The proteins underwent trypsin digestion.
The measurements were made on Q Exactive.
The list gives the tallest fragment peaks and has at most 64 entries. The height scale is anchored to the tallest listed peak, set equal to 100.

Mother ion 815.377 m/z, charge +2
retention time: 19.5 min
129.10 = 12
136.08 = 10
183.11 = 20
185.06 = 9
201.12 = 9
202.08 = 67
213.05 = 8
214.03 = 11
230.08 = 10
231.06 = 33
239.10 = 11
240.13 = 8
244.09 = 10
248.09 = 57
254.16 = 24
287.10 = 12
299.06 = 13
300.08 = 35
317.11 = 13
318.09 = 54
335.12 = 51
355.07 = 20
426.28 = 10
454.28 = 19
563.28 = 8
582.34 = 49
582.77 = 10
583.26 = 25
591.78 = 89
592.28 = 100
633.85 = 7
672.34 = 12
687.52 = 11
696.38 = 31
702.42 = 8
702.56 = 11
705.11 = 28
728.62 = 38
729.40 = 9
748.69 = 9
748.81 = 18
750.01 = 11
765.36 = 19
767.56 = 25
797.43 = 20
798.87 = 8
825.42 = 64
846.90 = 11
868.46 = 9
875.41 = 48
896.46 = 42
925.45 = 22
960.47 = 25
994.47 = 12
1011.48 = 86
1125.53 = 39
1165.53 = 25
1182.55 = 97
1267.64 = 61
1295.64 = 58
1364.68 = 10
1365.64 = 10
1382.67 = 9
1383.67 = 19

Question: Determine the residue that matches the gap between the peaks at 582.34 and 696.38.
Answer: Observed 114.04, residue mass 114.04, matched to asparagine (N).

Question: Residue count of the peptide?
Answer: A total of 15 residues.

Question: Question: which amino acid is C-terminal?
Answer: Aspartate, symbol D.

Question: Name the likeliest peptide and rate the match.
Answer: RPSIQNEADNGLSND (99%)

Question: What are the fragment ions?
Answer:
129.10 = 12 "?"
136.08 = 10 "?"
183.11 = 20 "int(SI-H2O)"
185.06 = 9 "?"
201.12 = 9 "int(SI)"
202.08 = 67 "int(SN)"
213.05 = 8 "?"
214.03 = 11 "?"
230.08 = 10 "y2-H2O"
231.06 = 33 "y2-NH3"
239.10 = 11 "?"
240.13 = 8 "?"
244.09 = 10 "int(NE)"
248.09 = 57 "y2"
254.16 = 24 "b2"
287.10 = 12 "int(DNG)"
299.06 = 13 "?"
300.08 = 35 "?"
317.11 = 13 "y3-H2O"
318.09 = 54 "y3-NH3"
335.12 = 51 "y3"
355.07 = 20 "?"
426.28 = 10 "a4"
454.28 = 19 "b4"
563.28 = 8 "b10^2+"
582.34 = 49 "b5"
582.77 = 10 "b11-H2O^2+"
583.26 = 25 "b11-NH3^2+"
591.78 = 89 "b11^2+"
592.28 = 100 "b11^2+ isotope"
633.85 = 7 "?"
672.34 = 12 "?"
687.52 = 11 "?"
696.38 = 31 "b6"
702.42 = 8 "?"
702.56 = 11 "?"
705.11 = 28 "?"
728.62 = 38 "?"
729.40 = 9 "?"
748.69 = 9 "?"
748.81 = 18 "?"
750.01 = 11 "?"
765.36 = 19 "?"
767.56 = 25 "?"
797.43 = 20 "a7"
798.87 = 8 "?"
825.42 = 64 "b7"
846.90 = 11 "?"
868.46 = 9 "a8"
875.41 = 48 "?"
896.46 = 42 "b8"
925.45 = 22 "?"
960.47 = 25 "?"
994.47 = 12 "b9-NH3"
1011.48 = 86 "b9"
1125.53 = 39 "b10"
1165.53 = 25 "b11-NH3"
1182.55 = 97 "b11"
1267.64 = 61 "a12"
1295.64 = 58 "b12"
1364.68 = 10 "b13-H2O"
1365.64 = 10 "b13-NH3"
1382.67 = 9 "b13"
1383.67 = 19 "?"

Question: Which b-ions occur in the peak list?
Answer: b2, b4, b5, b6, b7, b8, b9, b10, b11, b12 and b13.

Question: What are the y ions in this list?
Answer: y2 and y3.

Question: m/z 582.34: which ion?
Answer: The m/z 582.34 peak is b5, meaning the first 5 residues (RPSIQ), charge 1+.

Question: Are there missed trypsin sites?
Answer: Count: 0.